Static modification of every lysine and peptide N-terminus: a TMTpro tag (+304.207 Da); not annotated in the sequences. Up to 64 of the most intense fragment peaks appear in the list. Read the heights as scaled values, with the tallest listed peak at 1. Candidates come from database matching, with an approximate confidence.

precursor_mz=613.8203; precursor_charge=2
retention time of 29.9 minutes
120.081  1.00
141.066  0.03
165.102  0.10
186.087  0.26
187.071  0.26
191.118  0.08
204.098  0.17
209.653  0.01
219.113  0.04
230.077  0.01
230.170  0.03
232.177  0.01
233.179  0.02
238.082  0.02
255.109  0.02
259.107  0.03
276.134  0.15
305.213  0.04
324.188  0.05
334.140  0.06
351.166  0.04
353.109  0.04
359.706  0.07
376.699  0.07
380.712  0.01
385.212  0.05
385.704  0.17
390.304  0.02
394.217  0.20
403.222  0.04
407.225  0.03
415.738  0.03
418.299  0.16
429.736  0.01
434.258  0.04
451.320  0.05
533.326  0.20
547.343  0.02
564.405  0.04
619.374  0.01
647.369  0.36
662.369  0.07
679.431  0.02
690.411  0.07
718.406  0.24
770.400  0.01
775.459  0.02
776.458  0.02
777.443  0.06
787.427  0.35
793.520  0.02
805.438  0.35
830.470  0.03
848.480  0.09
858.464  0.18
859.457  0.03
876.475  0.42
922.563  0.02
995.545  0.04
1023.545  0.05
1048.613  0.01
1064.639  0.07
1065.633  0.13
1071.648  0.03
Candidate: LDNASAFQG 99%
Modified residues: only the fixed ones
Theoretical neutral mass: 1225.6264 Da
Precursor mass error: -0.3 ppm
Matched intensity: 74%
Measured neutral mass: 1225.626 Da
Termini: one end was not made by the enzyme
Residues the ladder does not order: Q8-G9
Ion assignments: 120.081 [imm F]; 186.087 [y2-H2O]; 187.071 [y2-NH3]; 191.118 [AF-CO internal]; 204.098 [y2]; 219.113 [AF internal]; 230.077 [DN internal]; 276.134 [FQ internal]; 305.213 [whole tag]; 334.140 [y3-NH3]; 351.166 [y3]; 390.304 [a1]; 418.299 [b1]; 533.326 [b2]; 619.374 [a3]; 647.369 [b3]; 690.411 [a4]; 718.406 [b4]; 777.443 [a5]; 787.427 [b5-H2O]; 805.438 [b5]; 848.480 [a6]; 858.464 [b6-H2O]; 876.475 [b6]; 995.545 [a7]; 1023.545 [b7]

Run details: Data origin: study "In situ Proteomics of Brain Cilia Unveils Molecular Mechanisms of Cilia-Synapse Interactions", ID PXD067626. Species: Mus musculus. Sample details: extract: streptavidin-enriched biotinylated proteins; fraction: fraction 4. Proteins were proteolysed with trypsin. Fragmentation used: HCD.